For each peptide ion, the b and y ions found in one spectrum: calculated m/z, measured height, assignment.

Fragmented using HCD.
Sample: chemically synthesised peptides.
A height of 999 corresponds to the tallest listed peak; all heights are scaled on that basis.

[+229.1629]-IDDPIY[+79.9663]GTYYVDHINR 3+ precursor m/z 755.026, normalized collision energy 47
175.119	140	y1
270.156	20	y4 2+
289.162	90	y2
327.670	20	y5 2+
343.254	130	b1
402.246	90	y3
458.281	330	b2
539.305	370	y4
573.308	999	b3
654.332	70	y5
670.361	240	b4
753.400	40	y6
783.445	140	b5
916.464	30	y7
1083.496	10	b7

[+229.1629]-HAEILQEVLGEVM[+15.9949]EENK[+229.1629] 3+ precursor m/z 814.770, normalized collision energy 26
340.700	30	b4 2+
367.229	10	b1
376.276	100	y1
397.242	30	b5 2+
438.266	10	b2
448.223	80	y5 2+
461.271	170	b6 2+
490.319	180	y2
497.757	80	y6 2+
525.793	999	b7 2+
567.309	40	b3
575.327	579	b8 2+
590.789	60	y8 2+
619.361	170	y3
631.869	160	b9 2+
647.332	90	y9 2+
660.380	140	b10 2+
680.393	80	b4
696.866	20	y10 2+
724.901	310	b11 2+
748.404	200	y4
774.435	90	b12 2+
847.953	70	b13 2+
895.439	310	y5
912.474	50	b14 2+
921.536	70	b6
976.995	50	b15 2+
994.508	130	y6
1034.017	20	b16 2+
1050.578	100	b7
1123.550	60	y7
1149.646	140	b8
1180.572	260	y8
1262.731	120	b9
1293.656	100	y9
1319.752	30	b10
1392.724	10	y10
1448.795	50	b11
1547.863	20	b12

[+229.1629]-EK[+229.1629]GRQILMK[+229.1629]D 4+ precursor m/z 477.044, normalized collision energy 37
134.045	72	y1
310.536	275	b4 3+
353.222	217	b5 3+
358.739	87	b2 2+
359.213	58	b1
387.250	145	b3 2+
390.917	101	b6 3+
428.612	203	b7 3+
465.300	507	b4 2+
472.292	232	b8 3+
491.303	753	y2
516.322	130	y9 3+
529.330	101	b5 2+
585.872	101	b6 2+
595.350	87	y8 2+
622.343	999	y3
642.414	203	b7 2+
707.934	203	b8 2+
735.427	507	y4
848.511	145	y5
976.570	87	y6

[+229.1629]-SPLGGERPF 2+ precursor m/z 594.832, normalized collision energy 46
166.086	50	y1
263.139	999	y2
317.202	779	b1
414.255	80	b2
419.240	150	y3
463.766	50	b7 2+
527.339	240	b3
548.283	30	y4
584.361	230	b4
605.304	50	y5
641.382	330	b5
662.326	220	y6
770.425	260	b6
775.410	170	y7
872.462	370	y8

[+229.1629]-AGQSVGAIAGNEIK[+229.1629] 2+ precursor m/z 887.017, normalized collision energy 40
301.207	410	b1
358.229	320	b2
376.276	989	y1
486.287	609	b3
487.298	80	y7 2+
489.360	509	y2
573.319	839	b4
618.402	180	y3
672.388	390	b5
729.409	599	b6
732.445	120	y4
789.467	390	y5
800.446	999	b7
860.504	420	y6
913.530	440	b8
973.588	150	y7
984.568	200	b9
1041.589	80	b10
1044.625	110	y8
1101.646	280	y9
1155.632	110	b11
1200.715	50	y10
1284.675	230	b12
1287.747	50	y11
1397.759	50	b13

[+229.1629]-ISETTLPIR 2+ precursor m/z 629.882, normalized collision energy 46
175.119	999	y1
288.203	50	y2
343.254	410	b1
385.256	350	y3
430.286	270	b2
498.340	120	y4
559.329	500	b3
599.388	60	y5
660.377	470	b4
700.435	130	y6
761.424	350	b5
829.478	30	y7
874.508	50	b6
916.510	90	y8

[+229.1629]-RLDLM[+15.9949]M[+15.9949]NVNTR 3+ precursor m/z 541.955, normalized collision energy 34
175.119	135	y1
193.639	27	b1 2+
276.167	27	y2
307.695	999	b3 2+
364.237	54	b4 2+
390.210	108	y3
437.755	81	b5 2+
489.278	108	y4
511.272	27	b6 2+
568.294	54	b7 2+
603.321	108	y5
617.828	54	b8 2+
674.849	54	b9 2+
750.356	27	y6

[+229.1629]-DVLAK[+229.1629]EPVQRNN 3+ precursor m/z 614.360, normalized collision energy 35
133.061	70	y1
247.104	40	y2
345.197	619	b1
403.205	30	y3
444.266	250	b2
493.326	310	b5 2+
531.263	40	y4
557.350	260	b3
557.847	999	b6 2+
606.374	180	b7 2+
628.387	120	b4
642.865	100	y9 2+
655.908	380	b8 2+
699.407	100	y10 2+
719.937	160	b9 2+
727.385	290	y6
748.941	170	y11 2+
856.427	80	y7

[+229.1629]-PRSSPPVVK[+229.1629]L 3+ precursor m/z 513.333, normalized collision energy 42
132.102	90	y1
242.166	240	b2 2+
285.682	120	b3 2+
327.223	30	b1
329.198	310	b4 2+
344.252	30	y4 2+
377.724	480	b5 2+
392.778	40	y5 2+
426.250	999	b6 2+
441.305	160	y6 2+
475.785	400	b7 2+
483.324	40	b2
489.360	789	y2
525.319	110	b8 2+
570.356	20	b3
588.428	619	y3
657.388	120	b4
687.497	200	y4
784.549	270	y5
881.602	110	y6
950.562	110	b7
1049.630	50	b8

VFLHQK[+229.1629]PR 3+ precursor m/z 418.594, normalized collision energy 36
175.119	679	y1
247.144	150	b2
272.172	200	y2
315.218	90	y3 2+
379.248	380	y4 2+
447.777	999	y5 2+
504.319	889	y6 2+
577.853	559	y7 2+
629.430	70	y3
757.488	110	y4
894.547	50	y5

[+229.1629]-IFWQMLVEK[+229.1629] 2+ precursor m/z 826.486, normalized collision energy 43
343.254	999	b1
376.276	699	y1
490.323	709	b2
505.318	380	y2
604.387	250	y3
676.402	280	b3
717.471	240	y4
804.461	480	b4
848.511	200	y5
935.501	260	b5
976.570	80	y6
1048.585	140	b6
1162.649	50	y7
1309.718	40	y8